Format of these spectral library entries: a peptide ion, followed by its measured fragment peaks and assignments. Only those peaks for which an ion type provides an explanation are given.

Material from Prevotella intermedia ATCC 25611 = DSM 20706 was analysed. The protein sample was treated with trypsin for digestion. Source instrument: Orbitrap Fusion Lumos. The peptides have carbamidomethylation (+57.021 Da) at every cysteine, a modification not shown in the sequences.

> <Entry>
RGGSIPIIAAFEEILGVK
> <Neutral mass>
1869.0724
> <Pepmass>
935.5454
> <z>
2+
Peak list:
(120.080 19) = imm. F;
(129.102 25) = y1-H2O;
(130.086 17) = y1-NH3;
(147.112 38) = y1;
(246.180 20) = y2;
(277.117 18) = int(FE);
(303.202 48) = y3;
(348.154 10) = int(AFE);
(406.161 24) = int(FEE);
(416.287 41) = y4;
(433.266 52) = b9^2;
(443.271 12) = a5;
(468.785 57) = b10^2;
(471.267 25) = b5;
(529.371 15) = y5;
(542.320 43) = b11^2;
(606.839 27) = b12^2;
(658.411 13) = y6;
(671.361 28) = b13^2;
(681.401 26) = b7;
(766.494 16) = a8;
(794.487 35) = b8;
(865.524 23) = b9;
(1083.639 21) = b11;
(1212.671 24) = b12;
(1313.718 14) = a13;
(1341.712 100) = b13;
(1426.800 16) = a14;
(1454.804 27) = b14;
(1567.874 31) = b15;
(1624.904 28) = b16
Est. probability: 0.99

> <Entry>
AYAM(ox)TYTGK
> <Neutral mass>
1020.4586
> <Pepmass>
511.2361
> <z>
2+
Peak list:
(84.080 4) = imm. K-NH3;
(129.102 12) = y1-H2O;
(130.086 3) = y1-NH3;
(136.075 91) = imm. Y;
(147.112 5) = y1;
(204.134 10) = y2;
(207.112 100) = a2;
(219.080 5) = int(AM(ox));
(235.107 30) = b2;
(302.116 2) = int(AM(ox)T-H2O);
(305.182 17) = y3;
(306.145 6) = b3;
(320.126 3) = int(AM(ox)T);
(468.245 8) = y4;
(551.283 4) = y5-H2O;
(569.293 14) = y5;
(652.330 10) = y6-CH4SO;
(716.329 13) = y6;
(723.368 28) = y7-CH4SO;
(769.358 2) = y7-H2O;
(787.366 28) = y7;
(950.426 2) = y8
Est. probability: 0.99

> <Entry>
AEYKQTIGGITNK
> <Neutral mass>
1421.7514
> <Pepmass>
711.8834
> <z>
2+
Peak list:
(129.102 100) = y1-H2O;
(130.086 11) = y1-NH3;
(136.075 23) = imm. Y;
(147.113 31) = y1;
(173.092 11) = a2;
(201.087 14) = b2;
(244.129 8) = y2-NH3;
(261.156 15) = y2;
(362.203 19) = y3;
(589.332 21) = y6;
(611.843 9) = y11^2;
(620.303 10) = b5;
(702.416 8) = y7;
(803.463 22) = y8;
(914.495 12) = y9-NH3;
(931.519 15) = y9
Est. probability: 0.99